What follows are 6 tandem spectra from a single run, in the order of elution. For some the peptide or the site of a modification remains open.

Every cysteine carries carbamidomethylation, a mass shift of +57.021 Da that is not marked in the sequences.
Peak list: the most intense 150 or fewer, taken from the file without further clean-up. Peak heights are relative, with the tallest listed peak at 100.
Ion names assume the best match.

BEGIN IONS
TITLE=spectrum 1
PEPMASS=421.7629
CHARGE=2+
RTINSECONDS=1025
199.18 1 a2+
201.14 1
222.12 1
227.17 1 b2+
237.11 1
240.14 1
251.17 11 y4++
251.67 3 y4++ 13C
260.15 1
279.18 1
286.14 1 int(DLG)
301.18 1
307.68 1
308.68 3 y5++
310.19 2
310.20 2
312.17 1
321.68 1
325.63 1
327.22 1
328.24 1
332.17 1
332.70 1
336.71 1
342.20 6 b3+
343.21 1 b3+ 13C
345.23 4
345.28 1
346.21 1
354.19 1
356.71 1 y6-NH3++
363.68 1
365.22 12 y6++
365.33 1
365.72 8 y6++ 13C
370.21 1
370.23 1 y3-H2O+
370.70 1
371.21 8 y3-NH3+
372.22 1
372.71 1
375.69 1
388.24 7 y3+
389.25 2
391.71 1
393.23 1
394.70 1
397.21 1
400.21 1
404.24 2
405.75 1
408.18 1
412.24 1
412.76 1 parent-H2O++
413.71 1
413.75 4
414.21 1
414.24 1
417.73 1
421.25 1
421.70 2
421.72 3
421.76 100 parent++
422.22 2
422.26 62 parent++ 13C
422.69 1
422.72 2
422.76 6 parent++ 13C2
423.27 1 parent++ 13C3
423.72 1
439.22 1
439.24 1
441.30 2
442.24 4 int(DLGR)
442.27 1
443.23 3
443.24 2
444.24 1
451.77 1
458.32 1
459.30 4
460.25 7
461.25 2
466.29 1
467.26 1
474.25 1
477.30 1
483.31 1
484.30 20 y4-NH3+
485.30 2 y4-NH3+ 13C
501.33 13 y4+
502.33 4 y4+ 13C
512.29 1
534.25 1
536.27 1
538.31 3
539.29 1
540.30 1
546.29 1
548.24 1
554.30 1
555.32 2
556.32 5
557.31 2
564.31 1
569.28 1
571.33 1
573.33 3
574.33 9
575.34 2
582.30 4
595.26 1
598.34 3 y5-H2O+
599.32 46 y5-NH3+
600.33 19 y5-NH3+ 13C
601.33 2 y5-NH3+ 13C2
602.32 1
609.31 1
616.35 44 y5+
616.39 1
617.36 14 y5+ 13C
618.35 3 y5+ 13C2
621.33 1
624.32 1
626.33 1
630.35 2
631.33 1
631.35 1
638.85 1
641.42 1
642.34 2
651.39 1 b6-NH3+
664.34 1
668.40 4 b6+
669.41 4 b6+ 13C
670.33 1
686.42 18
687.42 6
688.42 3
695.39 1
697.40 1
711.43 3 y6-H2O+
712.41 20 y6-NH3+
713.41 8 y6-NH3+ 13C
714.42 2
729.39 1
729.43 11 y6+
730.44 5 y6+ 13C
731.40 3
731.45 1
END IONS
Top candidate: LIDLGRR, probability 60%; alternatively something else, probability 40%

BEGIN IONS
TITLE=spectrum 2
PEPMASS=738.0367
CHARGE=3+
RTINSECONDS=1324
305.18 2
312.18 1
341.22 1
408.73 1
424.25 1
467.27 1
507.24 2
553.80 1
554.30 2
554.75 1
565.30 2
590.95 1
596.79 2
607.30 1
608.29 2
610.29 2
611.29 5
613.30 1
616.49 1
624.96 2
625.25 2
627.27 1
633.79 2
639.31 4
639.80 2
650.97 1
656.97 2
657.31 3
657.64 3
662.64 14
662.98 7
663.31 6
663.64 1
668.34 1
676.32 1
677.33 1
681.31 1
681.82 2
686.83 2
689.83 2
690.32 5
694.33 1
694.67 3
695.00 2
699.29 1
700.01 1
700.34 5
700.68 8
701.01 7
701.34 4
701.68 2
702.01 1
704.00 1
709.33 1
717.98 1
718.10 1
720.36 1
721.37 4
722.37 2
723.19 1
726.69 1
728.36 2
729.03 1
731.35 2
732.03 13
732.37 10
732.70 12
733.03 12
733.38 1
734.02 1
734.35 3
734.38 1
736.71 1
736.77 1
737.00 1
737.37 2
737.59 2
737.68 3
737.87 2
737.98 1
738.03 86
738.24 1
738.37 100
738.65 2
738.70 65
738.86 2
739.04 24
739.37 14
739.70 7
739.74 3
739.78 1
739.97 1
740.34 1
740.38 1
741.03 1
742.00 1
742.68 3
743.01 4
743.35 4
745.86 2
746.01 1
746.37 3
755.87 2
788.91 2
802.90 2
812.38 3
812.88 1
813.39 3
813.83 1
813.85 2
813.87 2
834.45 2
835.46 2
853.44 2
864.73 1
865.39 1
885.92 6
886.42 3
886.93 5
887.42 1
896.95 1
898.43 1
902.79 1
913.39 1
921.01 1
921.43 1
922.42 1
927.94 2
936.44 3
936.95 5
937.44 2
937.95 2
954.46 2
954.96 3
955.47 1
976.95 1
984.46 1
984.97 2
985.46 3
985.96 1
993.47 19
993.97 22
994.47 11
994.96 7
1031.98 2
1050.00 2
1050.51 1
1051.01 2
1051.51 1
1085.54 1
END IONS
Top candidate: unknown

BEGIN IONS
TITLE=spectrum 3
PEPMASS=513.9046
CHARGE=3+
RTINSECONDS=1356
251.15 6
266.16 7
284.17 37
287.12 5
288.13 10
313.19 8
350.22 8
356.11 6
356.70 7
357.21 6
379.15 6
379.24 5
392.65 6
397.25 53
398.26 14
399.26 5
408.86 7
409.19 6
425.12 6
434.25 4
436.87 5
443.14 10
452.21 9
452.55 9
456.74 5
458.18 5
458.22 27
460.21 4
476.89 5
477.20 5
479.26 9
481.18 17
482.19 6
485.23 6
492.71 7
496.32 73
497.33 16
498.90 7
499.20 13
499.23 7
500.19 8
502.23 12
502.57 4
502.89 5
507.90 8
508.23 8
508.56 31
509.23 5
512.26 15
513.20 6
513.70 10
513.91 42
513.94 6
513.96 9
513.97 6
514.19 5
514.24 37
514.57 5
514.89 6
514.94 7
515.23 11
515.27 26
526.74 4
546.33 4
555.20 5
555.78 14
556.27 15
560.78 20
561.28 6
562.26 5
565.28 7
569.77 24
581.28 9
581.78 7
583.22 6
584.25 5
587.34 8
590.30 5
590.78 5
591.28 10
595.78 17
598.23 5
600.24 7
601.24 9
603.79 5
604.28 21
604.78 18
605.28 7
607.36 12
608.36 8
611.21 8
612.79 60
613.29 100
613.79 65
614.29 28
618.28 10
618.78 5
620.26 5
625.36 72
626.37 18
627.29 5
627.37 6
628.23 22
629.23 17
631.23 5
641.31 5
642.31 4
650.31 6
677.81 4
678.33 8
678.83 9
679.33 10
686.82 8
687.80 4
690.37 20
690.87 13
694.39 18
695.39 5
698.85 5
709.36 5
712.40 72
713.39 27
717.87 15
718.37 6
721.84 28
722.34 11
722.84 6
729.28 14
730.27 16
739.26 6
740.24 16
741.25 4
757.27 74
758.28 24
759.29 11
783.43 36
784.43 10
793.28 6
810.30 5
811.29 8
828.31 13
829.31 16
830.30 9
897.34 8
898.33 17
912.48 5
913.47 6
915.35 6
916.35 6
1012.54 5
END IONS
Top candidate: no reliable match

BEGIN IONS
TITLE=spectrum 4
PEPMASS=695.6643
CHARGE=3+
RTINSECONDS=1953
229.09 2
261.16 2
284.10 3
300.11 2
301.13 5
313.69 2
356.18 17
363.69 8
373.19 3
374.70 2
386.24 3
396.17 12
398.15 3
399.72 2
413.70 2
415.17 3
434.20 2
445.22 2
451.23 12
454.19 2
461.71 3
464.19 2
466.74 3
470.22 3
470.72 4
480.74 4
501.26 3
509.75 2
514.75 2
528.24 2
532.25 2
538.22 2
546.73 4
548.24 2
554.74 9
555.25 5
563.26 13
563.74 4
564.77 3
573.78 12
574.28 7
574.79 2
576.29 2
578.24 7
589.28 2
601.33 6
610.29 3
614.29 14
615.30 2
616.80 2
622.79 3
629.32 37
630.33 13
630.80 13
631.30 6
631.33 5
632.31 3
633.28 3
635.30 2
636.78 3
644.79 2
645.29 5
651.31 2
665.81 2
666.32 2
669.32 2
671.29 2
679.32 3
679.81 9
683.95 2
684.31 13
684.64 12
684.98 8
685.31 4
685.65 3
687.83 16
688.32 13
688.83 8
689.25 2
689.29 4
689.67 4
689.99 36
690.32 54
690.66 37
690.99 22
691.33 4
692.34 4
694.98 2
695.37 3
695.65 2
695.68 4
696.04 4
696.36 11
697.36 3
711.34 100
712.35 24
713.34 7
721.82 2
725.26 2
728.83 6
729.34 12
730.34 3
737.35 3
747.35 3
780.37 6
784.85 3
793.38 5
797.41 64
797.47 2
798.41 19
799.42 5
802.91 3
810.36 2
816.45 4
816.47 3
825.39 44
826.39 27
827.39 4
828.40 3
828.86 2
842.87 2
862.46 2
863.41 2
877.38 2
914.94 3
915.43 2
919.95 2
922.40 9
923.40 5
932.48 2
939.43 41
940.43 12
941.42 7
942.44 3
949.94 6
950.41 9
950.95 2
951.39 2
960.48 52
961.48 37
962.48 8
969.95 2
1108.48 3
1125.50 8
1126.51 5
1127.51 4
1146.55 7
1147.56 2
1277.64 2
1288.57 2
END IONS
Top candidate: unknown

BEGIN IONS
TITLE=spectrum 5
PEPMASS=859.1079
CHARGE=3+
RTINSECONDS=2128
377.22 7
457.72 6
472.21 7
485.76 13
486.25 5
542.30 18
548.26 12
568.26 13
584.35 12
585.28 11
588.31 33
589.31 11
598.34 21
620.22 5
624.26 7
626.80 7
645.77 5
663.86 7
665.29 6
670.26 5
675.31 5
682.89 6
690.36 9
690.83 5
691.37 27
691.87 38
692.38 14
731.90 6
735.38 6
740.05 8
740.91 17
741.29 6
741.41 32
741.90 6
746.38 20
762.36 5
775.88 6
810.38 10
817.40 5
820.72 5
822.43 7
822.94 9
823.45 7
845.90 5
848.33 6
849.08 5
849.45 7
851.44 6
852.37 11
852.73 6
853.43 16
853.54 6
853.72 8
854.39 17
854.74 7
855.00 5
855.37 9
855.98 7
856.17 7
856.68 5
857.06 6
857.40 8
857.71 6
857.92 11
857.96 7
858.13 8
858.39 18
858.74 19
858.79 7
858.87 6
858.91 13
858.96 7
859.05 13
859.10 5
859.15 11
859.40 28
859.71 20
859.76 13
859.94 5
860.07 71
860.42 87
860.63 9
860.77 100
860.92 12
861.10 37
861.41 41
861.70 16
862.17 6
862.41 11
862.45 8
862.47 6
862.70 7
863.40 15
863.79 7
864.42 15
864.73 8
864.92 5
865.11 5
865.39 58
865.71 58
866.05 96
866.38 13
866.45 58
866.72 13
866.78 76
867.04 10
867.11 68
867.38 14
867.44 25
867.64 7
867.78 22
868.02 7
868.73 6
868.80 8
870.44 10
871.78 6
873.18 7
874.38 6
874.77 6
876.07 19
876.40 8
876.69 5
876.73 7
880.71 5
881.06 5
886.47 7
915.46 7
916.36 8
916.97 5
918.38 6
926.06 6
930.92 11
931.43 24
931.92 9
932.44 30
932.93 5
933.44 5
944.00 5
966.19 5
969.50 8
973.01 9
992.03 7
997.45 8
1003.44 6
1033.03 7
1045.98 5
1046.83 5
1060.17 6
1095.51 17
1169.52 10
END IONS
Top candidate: none found
A peptide near this m/z would explain some peaks: RNTLVNGGGVILEGVYADGTPNTTR [z=3] - y3+ 377.22, b5+ 584.35, y5+ 588.31, y7+ 746.38, y9+ 932.44, y10+ 1095.51

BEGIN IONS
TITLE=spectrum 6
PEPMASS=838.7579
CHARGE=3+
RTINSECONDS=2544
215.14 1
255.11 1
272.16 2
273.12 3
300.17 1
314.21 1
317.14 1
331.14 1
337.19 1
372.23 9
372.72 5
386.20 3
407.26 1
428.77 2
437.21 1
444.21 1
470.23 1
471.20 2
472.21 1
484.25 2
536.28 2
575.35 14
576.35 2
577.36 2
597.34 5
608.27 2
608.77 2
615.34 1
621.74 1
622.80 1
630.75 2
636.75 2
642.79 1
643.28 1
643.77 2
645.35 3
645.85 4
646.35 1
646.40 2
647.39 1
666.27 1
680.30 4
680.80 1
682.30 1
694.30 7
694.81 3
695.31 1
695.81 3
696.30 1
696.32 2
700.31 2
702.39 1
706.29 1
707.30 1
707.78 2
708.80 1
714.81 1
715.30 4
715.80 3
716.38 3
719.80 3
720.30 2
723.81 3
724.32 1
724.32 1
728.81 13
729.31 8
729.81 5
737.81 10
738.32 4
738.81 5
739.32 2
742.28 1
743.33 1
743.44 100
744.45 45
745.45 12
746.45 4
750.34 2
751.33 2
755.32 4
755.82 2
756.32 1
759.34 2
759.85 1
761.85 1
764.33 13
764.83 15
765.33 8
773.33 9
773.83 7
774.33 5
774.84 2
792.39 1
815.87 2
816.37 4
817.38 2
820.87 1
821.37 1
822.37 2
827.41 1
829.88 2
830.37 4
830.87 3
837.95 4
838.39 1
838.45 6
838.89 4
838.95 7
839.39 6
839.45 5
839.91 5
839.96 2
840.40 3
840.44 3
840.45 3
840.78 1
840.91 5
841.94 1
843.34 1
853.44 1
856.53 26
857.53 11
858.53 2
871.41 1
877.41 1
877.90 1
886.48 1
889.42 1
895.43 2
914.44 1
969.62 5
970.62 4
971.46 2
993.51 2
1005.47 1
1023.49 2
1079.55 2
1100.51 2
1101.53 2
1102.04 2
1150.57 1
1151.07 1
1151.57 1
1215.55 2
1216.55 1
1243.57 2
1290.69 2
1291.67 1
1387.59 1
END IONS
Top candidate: not identified
A peptide near this m/z would explain some peaks: TLVFNHDSWDNGSAIIPAPAFLK [z=3] - b2+ 215.14, b3+ 314.21, y3+ 407.26, y5+ 575.35, y6+ 646.40, y7+ 743.44, y8+ 856.53, b8+ 914.44, y9+ 969.62, b10+ 1215.55

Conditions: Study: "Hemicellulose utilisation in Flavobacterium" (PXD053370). Sample: Flavobacterium sp. F52. Conditions of this sample: strain: DSM2064 (UW101); material: whole cells; medium: minimal A medium with xyloglucan. The digest was prepared with trypsin. Source instrument: Orbitrap Fusion.